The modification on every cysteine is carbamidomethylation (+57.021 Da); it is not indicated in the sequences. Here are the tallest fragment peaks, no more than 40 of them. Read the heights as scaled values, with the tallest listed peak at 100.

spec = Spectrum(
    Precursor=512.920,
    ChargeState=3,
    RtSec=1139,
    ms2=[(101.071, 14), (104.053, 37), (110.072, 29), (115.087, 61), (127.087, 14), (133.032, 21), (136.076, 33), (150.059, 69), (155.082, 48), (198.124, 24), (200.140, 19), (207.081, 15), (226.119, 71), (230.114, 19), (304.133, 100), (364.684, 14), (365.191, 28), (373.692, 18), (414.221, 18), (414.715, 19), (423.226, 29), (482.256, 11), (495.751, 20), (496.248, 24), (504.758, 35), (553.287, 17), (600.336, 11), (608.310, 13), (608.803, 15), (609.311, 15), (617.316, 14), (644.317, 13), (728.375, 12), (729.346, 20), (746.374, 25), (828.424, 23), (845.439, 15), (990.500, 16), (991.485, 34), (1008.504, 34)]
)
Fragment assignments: 150.059: y1 +M, 207.081: y2 +G, 304.133: y3 +P, 365.191: b3 +QVH, 609.311: b5 +PF, 746.374: b6 +H, 373.692: b6(2+), 845.439: b7 +V, 423.226: b7(2+), 1008.504: b8 +Y, 504.758: b8(2+), 553.287: b9(2+) +P, 617.316: b10(2+) +Q, 728.375: b6-H2O, 729.346: b6-NH3, 364.684: b6-H2O(2+), 828.424: b7-NH3, 414.221: b7-H2O(2+), 414.715: b7-NH3(2+), 990.500: b8-H2O, 991.485: b8-NH3, 495.751: b8-H2O(2+), 496.248: b8-NH3(2+), 608.310: b10-H2O(2+), 608.803: b10-NH3(2+), 101.071: a1, 200.140: a2, 127.087: PG-CO internal, 155.082: PG internal, 198.124: PQ-CO internal, 226.119: PQ internal, 644.317: PFHVY internal, 104.053: imm. M, 110.072: imm. H, 136.076: imm. Y
Assignment: QVHPFHVYPQPGM
Posterior probability: 0.99
Close rivals: -
Theoretical neutral mass: 1535.7344 Da
Explained intensity: 88%
Protein's organism: Homo sapiens
Order not shown by the fragments: Q1-H3, P4-F5

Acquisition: The sample was sourced from Homo sapiens. Proteins were proteolysed with trypsin. Note that the data were acquired on Q Exactive with HCD fragmentation.